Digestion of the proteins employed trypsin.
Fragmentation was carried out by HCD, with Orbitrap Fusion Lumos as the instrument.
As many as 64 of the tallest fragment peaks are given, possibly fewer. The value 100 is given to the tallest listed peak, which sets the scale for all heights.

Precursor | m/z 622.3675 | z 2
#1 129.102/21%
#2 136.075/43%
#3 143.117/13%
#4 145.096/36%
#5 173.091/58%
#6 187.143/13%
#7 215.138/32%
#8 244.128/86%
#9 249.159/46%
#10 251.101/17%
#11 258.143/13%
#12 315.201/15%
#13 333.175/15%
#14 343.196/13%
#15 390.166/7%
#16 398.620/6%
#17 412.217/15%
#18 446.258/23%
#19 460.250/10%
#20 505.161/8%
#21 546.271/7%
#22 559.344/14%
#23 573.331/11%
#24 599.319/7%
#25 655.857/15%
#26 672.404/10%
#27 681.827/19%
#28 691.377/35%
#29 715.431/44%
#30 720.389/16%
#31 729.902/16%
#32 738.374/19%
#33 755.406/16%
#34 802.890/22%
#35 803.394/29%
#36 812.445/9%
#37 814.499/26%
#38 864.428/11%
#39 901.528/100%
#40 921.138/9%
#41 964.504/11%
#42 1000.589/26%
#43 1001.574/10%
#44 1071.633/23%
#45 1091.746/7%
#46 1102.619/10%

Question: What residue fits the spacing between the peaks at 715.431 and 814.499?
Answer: A residue mass of 99.068, that of valine (V), matches the observed gap of 99.068.

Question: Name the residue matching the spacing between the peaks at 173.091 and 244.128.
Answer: Observed difference: 71.037. Matching residue: alanine (A). Residue mass: 71.037.

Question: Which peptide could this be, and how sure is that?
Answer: TAAVSVGVLLGEK (0.99)

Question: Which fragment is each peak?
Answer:
* 333.175 = y3
* 446.258 = y4
* 559.344 = y5
* 715.431 = y7
* 814.499 = y8
* 901.528 = y9
* 1000.589 = y10
* 1071.633 = y11
* 173.091 = b2
* 244.128 = b3
* 343.196 = b4
* 129.102 = y1-H2O
* 258.143 = y2-H2O
* 412.217 = b5-H2O
* 145.096 = a2
* 315.201 = a4

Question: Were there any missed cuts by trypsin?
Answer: None.